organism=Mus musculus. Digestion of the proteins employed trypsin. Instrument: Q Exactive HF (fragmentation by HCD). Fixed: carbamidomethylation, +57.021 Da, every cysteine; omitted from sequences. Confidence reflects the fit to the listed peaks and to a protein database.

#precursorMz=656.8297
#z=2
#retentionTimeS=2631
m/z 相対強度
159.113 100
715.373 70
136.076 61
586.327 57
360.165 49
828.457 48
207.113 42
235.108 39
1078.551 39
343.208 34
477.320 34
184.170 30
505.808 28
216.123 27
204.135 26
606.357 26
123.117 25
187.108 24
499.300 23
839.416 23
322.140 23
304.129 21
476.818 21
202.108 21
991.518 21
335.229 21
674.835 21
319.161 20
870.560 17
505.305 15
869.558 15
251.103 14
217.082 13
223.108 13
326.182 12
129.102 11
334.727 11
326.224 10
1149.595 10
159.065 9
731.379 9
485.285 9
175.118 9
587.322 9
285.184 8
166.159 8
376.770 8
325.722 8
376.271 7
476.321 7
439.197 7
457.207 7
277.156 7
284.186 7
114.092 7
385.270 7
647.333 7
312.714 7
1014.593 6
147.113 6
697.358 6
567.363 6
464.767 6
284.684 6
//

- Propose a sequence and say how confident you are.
  YASYLESGVPAR
Posterior probability: 0.99

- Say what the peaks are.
  immonium Y	136.076
y1	175.118
a2	207.113
b2	235.108
b3-H2O	304.129
b3	322.140
y3-NH3	326.182
y3	343.208
y5	499.300
y6	586.327
y7-H2O	697.358
y7	715.373
y8	828.457
y9	991.518
y10	1078.551
y11	1149.595

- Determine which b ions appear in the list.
  b2 and b3.

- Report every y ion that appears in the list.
  y1, y3, y5, y6, y7, y8, y9, y10 and y11.